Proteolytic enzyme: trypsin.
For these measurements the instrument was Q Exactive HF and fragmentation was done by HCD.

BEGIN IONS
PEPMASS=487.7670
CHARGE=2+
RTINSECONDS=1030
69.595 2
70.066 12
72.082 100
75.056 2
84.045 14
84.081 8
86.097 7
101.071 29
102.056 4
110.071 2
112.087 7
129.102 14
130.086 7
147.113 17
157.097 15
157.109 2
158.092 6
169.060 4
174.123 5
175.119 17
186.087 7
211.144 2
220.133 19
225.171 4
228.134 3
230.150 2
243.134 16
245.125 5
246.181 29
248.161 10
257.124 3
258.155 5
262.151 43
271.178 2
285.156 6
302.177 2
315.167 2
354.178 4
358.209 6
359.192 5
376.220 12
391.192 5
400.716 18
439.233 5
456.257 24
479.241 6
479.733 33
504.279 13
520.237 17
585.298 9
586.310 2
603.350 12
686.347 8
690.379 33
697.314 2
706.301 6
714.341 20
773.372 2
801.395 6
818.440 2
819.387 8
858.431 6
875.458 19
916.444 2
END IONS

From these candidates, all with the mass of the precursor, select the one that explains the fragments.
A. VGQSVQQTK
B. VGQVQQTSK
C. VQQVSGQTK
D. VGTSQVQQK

Answer A: VGQSVQQTK. Matches (b and y ions) = 11 for A, 6 for B, 5 for C and 5 for D.

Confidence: near certain, 99%
Explained peaks:
147.113: y1
248.161: y2
376.220: y3
504.279: y4
603.350: y5
302.177: y5(2+)
690.379: y6
818.440: y7
875.458: y8
157.097: b2
285.156: b3
130.086: y1-NH3
230.150: y2-H2O
358.209: y3-H2O
359.192: y3-NH3
400.716: y7-H2O(2+)
858.431: y8-NH3
354.178: b4-H2O
129.102: a2
158.092: GQ-CO internal
186.087: GQ internal
228.134: VQ internal
257.124: QQ internal
315.167: QSV internal
72.082: immonium V
84.045: immonium Q-NH3
84.081: immonium K-NH3
101.071: immonium Q
Apparently also in the isolation window: RLADEESR (2+, m/z 488.25): y1 175.119, y2 262.151, y3 391.192, b4 456.257, y4 520.237, b5 585.298, y6 706.301, b6 714.341, y7 819.387